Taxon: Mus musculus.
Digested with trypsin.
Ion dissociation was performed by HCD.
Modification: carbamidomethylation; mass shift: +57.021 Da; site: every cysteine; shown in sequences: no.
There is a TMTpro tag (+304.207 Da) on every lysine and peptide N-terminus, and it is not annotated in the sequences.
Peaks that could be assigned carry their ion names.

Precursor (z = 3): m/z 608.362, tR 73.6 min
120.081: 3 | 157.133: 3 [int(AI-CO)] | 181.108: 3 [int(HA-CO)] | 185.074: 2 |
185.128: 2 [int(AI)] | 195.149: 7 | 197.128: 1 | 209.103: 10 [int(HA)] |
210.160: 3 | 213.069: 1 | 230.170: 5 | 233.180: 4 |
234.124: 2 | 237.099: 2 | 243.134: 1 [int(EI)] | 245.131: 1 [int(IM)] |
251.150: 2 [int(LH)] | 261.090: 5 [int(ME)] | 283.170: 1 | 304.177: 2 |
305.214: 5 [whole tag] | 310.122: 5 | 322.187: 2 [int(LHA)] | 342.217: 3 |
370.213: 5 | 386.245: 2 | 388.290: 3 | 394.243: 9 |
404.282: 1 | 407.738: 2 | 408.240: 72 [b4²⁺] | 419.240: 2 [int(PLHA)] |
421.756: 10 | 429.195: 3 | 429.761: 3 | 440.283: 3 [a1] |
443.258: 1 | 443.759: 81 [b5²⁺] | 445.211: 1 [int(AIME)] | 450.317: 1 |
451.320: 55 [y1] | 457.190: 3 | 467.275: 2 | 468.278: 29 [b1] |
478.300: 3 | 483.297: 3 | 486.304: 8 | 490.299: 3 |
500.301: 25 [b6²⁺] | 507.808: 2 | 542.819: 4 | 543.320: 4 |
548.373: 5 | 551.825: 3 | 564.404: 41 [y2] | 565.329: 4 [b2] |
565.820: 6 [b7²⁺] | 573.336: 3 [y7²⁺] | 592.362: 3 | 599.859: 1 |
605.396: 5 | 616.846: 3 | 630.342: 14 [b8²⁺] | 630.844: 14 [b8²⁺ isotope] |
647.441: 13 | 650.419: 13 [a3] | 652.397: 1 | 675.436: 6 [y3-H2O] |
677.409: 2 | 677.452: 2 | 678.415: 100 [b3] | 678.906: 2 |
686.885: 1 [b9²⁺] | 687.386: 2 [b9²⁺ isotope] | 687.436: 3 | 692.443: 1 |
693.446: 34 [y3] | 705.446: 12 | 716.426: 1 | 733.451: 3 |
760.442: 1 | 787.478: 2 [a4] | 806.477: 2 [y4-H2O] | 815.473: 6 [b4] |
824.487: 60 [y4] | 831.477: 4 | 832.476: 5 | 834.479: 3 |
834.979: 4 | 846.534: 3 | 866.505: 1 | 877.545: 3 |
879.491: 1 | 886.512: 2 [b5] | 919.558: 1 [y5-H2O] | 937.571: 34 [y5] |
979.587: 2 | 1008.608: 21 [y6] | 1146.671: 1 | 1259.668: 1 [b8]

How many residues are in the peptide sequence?
Its length is 10 residues.

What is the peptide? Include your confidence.
YPLHAIMEIK
Estimated probability: 99%

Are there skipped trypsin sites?
No missed cleavages.